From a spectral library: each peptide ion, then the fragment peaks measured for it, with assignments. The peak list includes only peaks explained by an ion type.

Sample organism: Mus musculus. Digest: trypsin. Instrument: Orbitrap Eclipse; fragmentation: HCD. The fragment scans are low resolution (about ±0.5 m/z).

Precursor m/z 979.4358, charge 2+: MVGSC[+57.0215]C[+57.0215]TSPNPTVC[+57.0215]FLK
[203.2, 44] <a2>
[231.2, 23] <b2>
[260.1, 13] <a3 or y2>
[288.1, 12] <b3>
[357.2, 10] <b4-H2O>
[375.2, 8] <b4>
[407.3, 18] <y3>
[517.3, 12] <b5-H2O>
[567.4, 88] <y4>
[568.4, 6] <y4 iso1>
[666.4, 21] <y5>
[767.5, 13] <y6>
[796.3, 5] <b7>
[864.5, 100] <y7>
[865.7, 19] <y7 iso1>
[883.4, 11] <b8>
[961.6, 21] <y8-NH3>
[1058.5, 9] <y9-NH3>
ID confidence: 99%

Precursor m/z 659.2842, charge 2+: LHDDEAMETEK
[223.2, 17] <a2>
[251.2, 54] <b2>
[258.1, 7] <y2-H2O>
[276.2, 9] <y2>
[366.2, 11] <b3>
[377.3, 12] <y3>
[506.2, 8] <y4>
[593.9, 18] <y10-H2O++>
[602.7, 86] <y10++>
[637.1, 11] <y5>
[650.5, 46] <parent-H2O++>
[681.2, 6] <b6>
[708.3, 6] <y6>
[812.3, 8] <b7>
[837.3, 8] <y7>
[941.4, 7] <b8>
[952.5, 14] <y8>
[1067.4, 100] <y9>
ID confidence: 99%

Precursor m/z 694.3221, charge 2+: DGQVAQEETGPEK
[259.2, 3] <y2-NH3>
[276.1, 4] <y2>
[283.0, 9] <b3-H2O>
[301.2, 45] <b3>
[373.2, 9] <y3>
[400.2, 13] <b4>
[430.2, 13] <y4>
[443.3, 3] <a5>
[454.3, 3] <b5-NH3>
[471.2, 10] <b5>
[531.2, 14] <y5>
[660.2, 11] <y6>
[685.5, 7] <parent-H2O++>
[700.3, 8] <a7>
[789.4, 20] <y7>
[917.5, 32] <y8>
[970.4, 5] <y9-H2O>
[988.5, 100] <y9>
ID confidence: 99%

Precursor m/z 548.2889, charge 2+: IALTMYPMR
[185.2, 44] <b2>
[298.1, 7] <b3>
[381.3, 5] <b4-H2O>
[399.3, 11] <b4>
[403.2, 25] <y3>
[447.2, 12] <y7-H2O++>
[456.2, 3] <y7++>
[482.8, 9] <y8-H2O++>
[530.3, 6] <b5>
[539.3, 8] <parent-H2O++>
[566.2, 40] <y4>
[697.4, 57] <y5>
[798.5, 100] <y6>
[911.5, 72] <y7>
[912.3, 8] <y7 iso1>
[964.4, 5] <y8-H2O>
[982.5, 45] <y8>
ID confidence: 99%